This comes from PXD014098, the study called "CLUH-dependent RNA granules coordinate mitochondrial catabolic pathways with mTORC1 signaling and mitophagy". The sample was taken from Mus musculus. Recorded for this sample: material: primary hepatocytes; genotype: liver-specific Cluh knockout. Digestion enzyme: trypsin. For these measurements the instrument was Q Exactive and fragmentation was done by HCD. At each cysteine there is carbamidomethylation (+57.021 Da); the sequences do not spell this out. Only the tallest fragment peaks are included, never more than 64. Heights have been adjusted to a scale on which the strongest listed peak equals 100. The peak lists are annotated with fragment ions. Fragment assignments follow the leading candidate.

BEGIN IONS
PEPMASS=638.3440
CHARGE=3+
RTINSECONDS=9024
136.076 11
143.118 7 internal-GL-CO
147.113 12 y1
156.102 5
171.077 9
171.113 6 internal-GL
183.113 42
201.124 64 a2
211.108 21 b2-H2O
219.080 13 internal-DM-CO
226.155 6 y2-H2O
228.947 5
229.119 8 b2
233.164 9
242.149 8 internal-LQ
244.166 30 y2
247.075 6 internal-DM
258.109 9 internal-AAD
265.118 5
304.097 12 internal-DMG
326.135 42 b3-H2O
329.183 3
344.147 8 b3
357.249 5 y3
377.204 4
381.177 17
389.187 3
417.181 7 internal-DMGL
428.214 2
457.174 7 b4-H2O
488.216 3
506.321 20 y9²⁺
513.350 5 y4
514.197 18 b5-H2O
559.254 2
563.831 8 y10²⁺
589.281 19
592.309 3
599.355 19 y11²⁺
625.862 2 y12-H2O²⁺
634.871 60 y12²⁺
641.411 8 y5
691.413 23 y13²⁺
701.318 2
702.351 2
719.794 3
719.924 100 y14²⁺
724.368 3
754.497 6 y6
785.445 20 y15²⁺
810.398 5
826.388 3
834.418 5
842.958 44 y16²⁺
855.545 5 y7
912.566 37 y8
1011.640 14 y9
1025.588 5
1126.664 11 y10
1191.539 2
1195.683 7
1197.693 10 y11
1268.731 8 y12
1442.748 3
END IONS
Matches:
#1 EVDMGLAADVGTLQRLPK (99%)
Mods: none; Mass error: +0.7 ppm; Intensity explained: 79%; Bond coverage: 16 of 17; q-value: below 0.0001; From protein: Delta(3,5)-Delta(2,4)-dienoyl-CoA isomerase, mitochondrial (Ech1, O35459); Position in protein: 196-213; Stretches of unproven order: E1-V2